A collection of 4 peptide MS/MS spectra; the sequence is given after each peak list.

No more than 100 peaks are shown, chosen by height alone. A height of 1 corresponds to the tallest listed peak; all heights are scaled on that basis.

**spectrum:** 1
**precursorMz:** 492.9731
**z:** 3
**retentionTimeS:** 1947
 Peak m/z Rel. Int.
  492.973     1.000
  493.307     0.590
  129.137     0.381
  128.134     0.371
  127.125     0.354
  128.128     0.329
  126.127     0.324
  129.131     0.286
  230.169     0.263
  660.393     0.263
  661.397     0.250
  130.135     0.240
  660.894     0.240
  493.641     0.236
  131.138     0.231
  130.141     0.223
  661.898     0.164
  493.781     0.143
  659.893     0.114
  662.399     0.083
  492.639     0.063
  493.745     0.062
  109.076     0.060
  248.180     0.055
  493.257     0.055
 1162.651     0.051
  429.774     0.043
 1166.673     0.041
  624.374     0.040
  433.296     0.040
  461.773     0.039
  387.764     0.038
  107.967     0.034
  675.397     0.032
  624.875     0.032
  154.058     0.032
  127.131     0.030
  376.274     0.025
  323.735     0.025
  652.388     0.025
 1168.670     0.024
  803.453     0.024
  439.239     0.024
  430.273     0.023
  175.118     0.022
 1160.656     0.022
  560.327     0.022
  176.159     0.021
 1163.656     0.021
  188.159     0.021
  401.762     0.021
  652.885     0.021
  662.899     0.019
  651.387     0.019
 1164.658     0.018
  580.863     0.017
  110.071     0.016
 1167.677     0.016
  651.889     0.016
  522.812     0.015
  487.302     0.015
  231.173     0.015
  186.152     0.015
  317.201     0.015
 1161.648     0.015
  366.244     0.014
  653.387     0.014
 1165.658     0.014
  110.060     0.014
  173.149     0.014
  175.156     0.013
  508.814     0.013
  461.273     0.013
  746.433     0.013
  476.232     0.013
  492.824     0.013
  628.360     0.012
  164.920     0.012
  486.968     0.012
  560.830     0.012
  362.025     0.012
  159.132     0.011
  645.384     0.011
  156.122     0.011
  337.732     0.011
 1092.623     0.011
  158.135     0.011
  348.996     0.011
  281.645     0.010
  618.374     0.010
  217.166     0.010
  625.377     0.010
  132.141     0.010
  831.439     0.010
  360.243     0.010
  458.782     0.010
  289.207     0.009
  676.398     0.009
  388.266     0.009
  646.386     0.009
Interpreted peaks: 376.274 y1+, 433.296 y2+, 618.374 y4+, 675.397 y5+, 746.433 y6+, 803.453 y7+, 580.863 y8++, 317.201 b1+, 337.732 b2++, 366.244 b3++, 401.762 b4++, 458.782 b6++, 522.812 b7++, 289.207 a1+, 486.968 precursor-H2O+++, 487.302 precursor-NH3+++, 492.973 precursor+++, 230.169 whole tag, 126.127 tag reporter, 127.125 tag reporter, 127.131 tag reporter, 128.128 tag reporter, 128.134 tag reporter, 129.131 tag reporter, 129.137 tag reporter, 130.135 tag reporter, 130.141 tag reporter, 131.138 tag reporter, 132.141 tag reporter isotope, 231.173 whole tag isotope, 493.307 precursor+++ isotope, 493.641 precursor+++ 2nd isotope, 676.398 y5+ isotope
Rank 1: [TMT6plex]-SK[TMT6plex]GAGGQGK[TMT6plex] (0.90)
PTMs: a TMT 6/10/11-plex tag on the N-terminus, a TMT 6/10/11-plex tag on K2 and a TMT 6/10/11-plex tag on K9; Backbone bonds with an ion: 8 of 8; Precursor neutral mass: 1475.897 Da; Residues whose order the peaks leave open: none

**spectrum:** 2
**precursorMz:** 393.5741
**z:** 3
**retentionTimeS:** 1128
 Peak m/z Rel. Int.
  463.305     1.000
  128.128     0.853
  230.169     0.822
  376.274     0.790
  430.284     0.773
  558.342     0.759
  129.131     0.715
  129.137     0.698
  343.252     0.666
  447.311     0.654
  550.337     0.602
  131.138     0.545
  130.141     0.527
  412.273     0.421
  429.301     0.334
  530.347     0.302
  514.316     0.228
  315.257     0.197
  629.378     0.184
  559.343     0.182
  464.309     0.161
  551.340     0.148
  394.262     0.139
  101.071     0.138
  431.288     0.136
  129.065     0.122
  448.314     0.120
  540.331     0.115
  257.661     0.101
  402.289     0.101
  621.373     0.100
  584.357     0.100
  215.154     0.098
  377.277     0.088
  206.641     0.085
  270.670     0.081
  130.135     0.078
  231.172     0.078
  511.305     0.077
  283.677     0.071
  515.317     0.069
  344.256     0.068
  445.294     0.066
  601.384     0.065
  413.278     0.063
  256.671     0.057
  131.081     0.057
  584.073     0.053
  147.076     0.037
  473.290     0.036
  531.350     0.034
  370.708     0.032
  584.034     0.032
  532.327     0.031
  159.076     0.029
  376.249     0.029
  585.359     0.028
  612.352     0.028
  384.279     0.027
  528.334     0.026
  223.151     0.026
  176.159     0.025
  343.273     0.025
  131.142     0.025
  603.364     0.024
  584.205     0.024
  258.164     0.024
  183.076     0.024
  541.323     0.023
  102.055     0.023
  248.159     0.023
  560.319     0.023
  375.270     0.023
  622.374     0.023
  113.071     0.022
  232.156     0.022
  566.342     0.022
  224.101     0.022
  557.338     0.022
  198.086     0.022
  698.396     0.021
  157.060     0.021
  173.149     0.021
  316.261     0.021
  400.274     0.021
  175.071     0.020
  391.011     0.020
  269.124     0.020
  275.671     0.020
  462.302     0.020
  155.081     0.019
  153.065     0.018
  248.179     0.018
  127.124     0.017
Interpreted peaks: 376.274 y1+, 463.305 y2+, 232.156 y2++, 550.337 y3+, 275.671 y3++, 621.373 y4+, 343.252 b1+, 430.284 b2+, 558.342 b3+, 629.378 b4+, 445.294 y2-H2O+, 223.151 y2-H2O++, 532.327 y3-H2O+, 603.364 y4-H2O+, 412.273 b2-H2O+, 540.331 b3-H2O+, 612.352 b4-NH3+, 698.396 b5-H2O+, 315.257 a1+, 402.289 a2+, 530.347 a3+, 601.384 a4+, 131.081 internal-AS-CO, 147.076 internal-SS-CO, 157.060 internal-SS-H2O, 159.076 internal-AS, 175.071 internal-SS, 101.071 imm Q, 230.169 whole tag, 127.124 tag reporter, 128.128 tag reporter, 129.131 tag reporter, 129.137 tag reporter, 130.135 tag reporter, 130.141 tag reporter, 131.138 tag reporter, 131.142 tag reporter, 231.172 whole tag isotope, 316.261 a1+ isotope, 344.256 b1+ isotope, 377.277 y1+ isotope, 413.278 b2-H2O+ isotope, 431.288 b2+ isotope, 464.309 y2+ isotope, 531.350 a3+ isotope, 551.340 y3+ isotope, 559.343 b3+ isotope, 622.374 y4+ isotope
Rank 1: [TMT6plex]-LSQASSK[TMT6plex] (0.99)
PTMs: a TMT 6/10/11-plex tag on the N-terminus and a TMT 6/10/11-plex tag on K7; Backbone bonds with an ion: 6 of 6; Precursor neutral mass: 1177.700 Da; Residues whose order the peaks leave open: none

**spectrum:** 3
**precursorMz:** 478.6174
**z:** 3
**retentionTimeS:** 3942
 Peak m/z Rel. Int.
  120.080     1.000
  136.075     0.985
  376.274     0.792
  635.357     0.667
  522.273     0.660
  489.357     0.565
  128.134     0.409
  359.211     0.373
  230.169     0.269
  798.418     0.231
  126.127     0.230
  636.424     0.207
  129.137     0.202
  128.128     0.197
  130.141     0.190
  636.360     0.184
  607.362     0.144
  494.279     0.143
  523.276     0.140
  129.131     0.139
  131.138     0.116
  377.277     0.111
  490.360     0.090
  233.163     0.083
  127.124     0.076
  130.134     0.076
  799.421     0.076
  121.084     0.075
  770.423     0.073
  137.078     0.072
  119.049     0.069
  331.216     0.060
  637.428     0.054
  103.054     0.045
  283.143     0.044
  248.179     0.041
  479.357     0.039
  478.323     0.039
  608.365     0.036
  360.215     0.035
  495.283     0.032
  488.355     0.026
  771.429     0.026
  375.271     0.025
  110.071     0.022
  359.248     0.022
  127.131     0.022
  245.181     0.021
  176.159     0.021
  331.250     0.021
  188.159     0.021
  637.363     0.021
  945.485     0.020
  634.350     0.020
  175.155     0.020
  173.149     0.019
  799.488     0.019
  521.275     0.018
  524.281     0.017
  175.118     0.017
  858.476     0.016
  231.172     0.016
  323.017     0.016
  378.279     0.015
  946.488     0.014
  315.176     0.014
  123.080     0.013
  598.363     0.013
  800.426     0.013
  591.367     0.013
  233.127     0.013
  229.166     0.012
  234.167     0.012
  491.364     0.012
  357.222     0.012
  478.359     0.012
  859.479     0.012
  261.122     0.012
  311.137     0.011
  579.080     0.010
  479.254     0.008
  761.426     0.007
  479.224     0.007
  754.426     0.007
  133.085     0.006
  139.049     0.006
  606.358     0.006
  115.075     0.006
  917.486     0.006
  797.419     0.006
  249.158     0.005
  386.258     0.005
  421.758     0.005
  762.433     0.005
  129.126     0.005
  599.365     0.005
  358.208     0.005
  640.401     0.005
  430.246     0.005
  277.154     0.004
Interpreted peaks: 376.274 y1+, 489.357 y2+, 245.181 y2++, 636.424 y3+, 799.488 y4+, 359.211 b1+, 522.273 b2+, 635.357 b3+, 798.418 b4+, 945.485 b5+, 359.248 y1-NH3+, 331.216 a1+, 494.279 a2+, 607.362 a3+, 770.423 a4+, 917.486 a5+, 249.158 internal-YL-CO, 277.154 internal-YL, 283.143 internal-YF-CO, 311.137 internal-YF, 120.080 imm F, 136.075 imm Y, 230.169 whole tag, 126.127 tag reporter, 127.124 tag reporter, 127.131 tag reporter, 128.128 tag reporter, 128.134 tag reporter, 129.126 tag reporter, 129.131 tag reporter, 129.137 tag reporter, 130.134 tag reporter, 130.141 tag reporter, 131.138 tag reporter, 121.084 imm F isotope, 137.078 imm Y isotope, 231.172 whole tag isotope, 360.215 b1+ isotope, 377.277 y1+ isotope, 378.279 y1+ 2nd isotope, 490.360 y2+ isotope, 491.364 y2+ 2nd isotope, 495.283 a2+ isotope, 523.276 b2+ isotope, 524.281 b2+ 2nd isotope, 608.365 a3+ isotope, 636.360 b3+ isotope, 637.363 b3+ 2nd isotope, 637.428 y3+ isotope, 771.429 a4+ isotope, 799.421 b4+ isotope, 800.426 b4+ 2nd isotope, 946.488 b5+ isotope
Rank 1: [TMT6plex]-EYLYFLK[TMT6plex] (0.99)
PTMs: a TMT 6/10/11-plex tag on the N-terminus and a TMT 6/10/11-plex tag on K7; Backbone bonds with an ion: 6 of 6; Precursor neutral mass: 1432.830 Da; Residues whose order the peaks leave open: none

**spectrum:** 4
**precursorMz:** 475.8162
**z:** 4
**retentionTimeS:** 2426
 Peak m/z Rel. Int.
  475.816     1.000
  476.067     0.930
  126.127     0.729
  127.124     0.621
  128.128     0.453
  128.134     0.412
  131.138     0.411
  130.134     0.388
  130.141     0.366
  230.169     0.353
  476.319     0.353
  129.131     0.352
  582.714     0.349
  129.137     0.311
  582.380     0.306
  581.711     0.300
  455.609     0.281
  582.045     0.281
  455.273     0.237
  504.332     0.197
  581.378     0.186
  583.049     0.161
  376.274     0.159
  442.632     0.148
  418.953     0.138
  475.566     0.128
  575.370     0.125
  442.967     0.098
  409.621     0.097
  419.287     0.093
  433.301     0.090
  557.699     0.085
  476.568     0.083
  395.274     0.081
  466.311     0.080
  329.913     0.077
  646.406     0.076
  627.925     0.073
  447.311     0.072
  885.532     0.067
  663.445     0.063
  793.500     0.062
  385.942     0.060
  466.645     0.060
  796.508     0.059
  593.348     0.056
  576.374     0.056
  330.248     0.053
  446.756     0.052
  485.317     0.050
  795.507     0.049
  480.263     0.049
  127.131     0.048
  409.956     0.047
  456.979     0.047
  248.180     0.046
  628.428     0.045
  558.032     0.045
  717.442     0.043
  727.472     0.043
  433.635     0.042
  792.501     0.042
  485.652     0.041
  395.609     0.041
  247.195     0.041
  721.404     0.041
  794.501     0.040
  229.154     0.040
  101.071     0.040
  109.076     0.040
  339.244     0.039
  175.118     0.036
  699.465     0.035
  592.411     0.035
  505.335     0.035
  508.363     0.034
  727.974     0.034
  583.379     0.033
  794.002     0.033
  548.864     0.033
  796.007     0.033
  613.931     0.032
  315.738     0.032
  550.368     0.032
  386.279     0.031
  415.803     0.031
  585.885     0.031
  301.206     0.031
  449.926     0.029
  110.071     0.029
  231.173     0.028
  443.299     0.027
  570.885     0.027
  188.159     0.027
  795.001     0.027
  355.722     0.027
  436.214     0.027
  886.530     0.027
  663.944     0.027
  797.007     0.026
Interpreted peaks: 376.274 y1+, 447.311 y2+, 504.332 y3+, 575.370 y4+, 646.406 y5+, 717.442 y6+, 885.532 y8+, 301.206 b1+, 508.363 b3++, 339.244 b3+++, 592.411 b5++, 395.274 b5+++, 627.925 b6++, 418.953 b6+++, 663.445 b7++, 442.632 b7+++, 466.311 b8+++, 727.472 b9++, 485.317 b9+++, 475.816 precursor++++, 230.169 whole tag, 126.127 tag reporter, 127.124 tag reporter, 127.131 tag reporter, 128.128 tag reporter, 128.134 tag reporter, 129.131 tag reporter, 129.137 tag reporter, 130.134 tag reporter, 130.141 tag reporter, 131.138 tag reporter, 231.173 whole tag isotope, 395.609 b5+++ isotope, 419.287 b6+++ isotope, 442.967 b7+++ isotope, 443.299 b7+++ 2nd isotope, 466.645 b8+++ isotope, 476.067 precursor++++ isotope, 476.319 precursor++++ 2nd isotope, 476.568 precursor++++ 3rd isotope, 485.652 b9+++ isotope, 505.335 y3+ isotope, 576.374 y4+ isotope, 628.428 b6++ isotope, 663.944 b7++ isotope, 727.974 b9++ isotope, 886.530 y8+ isotope
Rank 1: [TMT6plex]-AK[TMT6plex]K[TMT6plex]PAAAAGAK[TMT6plex] (0.99)
PTMs: a TMT 6/10/11-plex tag on the N-terminus, a TMT 6/10/11-plex tag on K2, a TMT 6/10/11-plex tag on K3 and a TMT 6/10/11-plex tag on K11; Backbone bonds with an ion: 8 of 10; Precursor neutral mass: 1899.236 Da; Residues whose order the peaks leave open: P4-A5

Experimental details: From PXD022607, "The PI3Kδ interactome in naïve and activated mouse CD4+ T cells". Sample from Mus musculus. Affinity purification of biotin-tagged PI3K p110δ from primary mouse CD4+ T cells, compared with control purifications from BirA-only mice, identifies the p110δ interactome. Purifications from unstimulated and TCR-stimulated cells were compared, and the interactome of naïve CD4+ T cells was compared with that of IL-2-expanded T cell blasts. Three independent experiments were TMT10plex-labelled and pooled. Recorded for this sample: material: CD4+ T cell blasts; extract: streptavidin affinity purification; mixed: p110δ-AviTag vs control pull-down, unstimulated vs TCR-stimulated. Enzyme: trypsin. The fragmentation method was HCD, and the measurements were made on Q Exactive Plus.